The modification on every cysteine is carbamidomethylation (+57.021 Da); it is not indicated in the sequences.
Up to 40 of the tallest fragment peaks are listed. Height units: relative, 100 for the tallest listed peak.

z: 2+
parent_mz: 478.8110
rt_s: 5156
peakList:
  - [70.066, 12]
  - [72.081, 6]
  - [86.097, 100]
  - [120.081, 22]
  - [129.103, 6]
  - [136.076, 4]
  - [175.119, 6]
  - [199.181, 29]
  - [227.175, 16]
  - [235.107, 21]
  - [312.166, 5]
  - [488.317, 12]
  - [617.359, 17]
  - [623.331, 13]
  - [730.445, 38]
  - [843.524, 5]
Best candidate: ILLESLLR, probability 0.99
Source protein: Aconitate hydratase A (acn, Q59938); Protein positions: 40-47; Taxon: Streptococcus mutans; Measured neutral mass: 955.607 Da; Residues the ladder does not order: S5-L7
Ion assignments:
86.097 Imm-L/I
175.119 y_1
199.181 a_2
227.175 b_2
488.317 y_4
617.359 y_5
730.445 y_6
843.524 y_7

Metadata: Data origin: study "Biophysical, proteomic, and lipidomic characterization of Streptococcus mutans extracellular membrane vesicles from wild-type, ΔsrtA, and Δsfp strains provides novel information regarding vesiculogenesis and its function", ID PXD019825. This sample is of Streptococcus mutans serotype C origin. Sample conditions: material: cytoplasmic membrane; medium: Terleckyj defined medium; genotype: sfp deletion. The sample was digested using trypsin. Measurements were performed with Q Exactive HF as the instrument.